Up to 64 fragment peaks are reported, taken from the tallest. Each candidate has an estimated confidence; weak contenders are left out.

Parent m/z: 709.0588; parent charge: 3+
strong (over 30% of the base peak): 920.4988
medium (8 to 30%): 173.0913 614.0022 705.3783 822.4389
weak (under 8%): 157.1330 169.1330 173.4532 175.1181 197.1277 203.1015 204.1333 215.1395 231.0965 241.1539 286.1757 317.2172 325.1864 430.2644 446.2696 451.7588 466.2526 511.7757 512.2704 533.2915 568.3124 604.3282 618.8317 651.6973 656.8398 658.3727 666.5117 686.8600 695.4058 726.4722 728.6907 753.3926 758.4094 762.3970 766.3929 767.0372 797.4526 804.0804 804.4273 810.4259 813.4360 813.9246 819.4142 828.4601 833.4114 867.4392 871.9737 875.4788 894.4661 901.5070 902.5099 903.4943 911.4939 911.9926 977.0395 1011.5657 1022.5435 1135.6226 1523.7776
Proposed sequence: TAIPVQNALRDAGITASELGK
ID confidence: 99%
PTMs: none | Elemental formula: C91H157N27O31 | Calculated monoisotopic mass: 2124.1539 Da | Precursor error: +0.3 ppm | Explained intensity: 69% | Protein: Chaperone protein DnaK (dnaK, C0D4R5)
Explained peaks: 204.1333 (y2), 317.2172 (y3), 533.2915 (y5), 604.3282 (y6), 705.3783 (y7), 875.4788 (y9), 758.4094 (y15++), 822.4389 (y16++), 871.9737 (y17++), 920.4988 (y18++), 614.0022 (y18+++), 977.0395 (y19++), 651.6973 (y19+++), 173.0913 (b2), 286.1757 (b3), 813.4360 (y16-H2O++), 813.9246 (y16-NH3++), 911.4939 (y18-H2O++), 911.9926 (y18-NH3++), 169.1330 (PV-CO internal), 197.1277 (PV internal), 215.1395 (IT internal), 325.1864 (PVQ internal)

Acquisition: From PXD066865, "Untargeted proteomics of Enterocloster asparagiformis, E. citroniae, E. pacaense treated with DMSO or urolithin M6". The sample: material: cell lysate; treatment: vehicle (DMSO); time: 4 h. Digestion of the proteins employed trypsin. What were the spectra measured on? Orbitrap Fusion.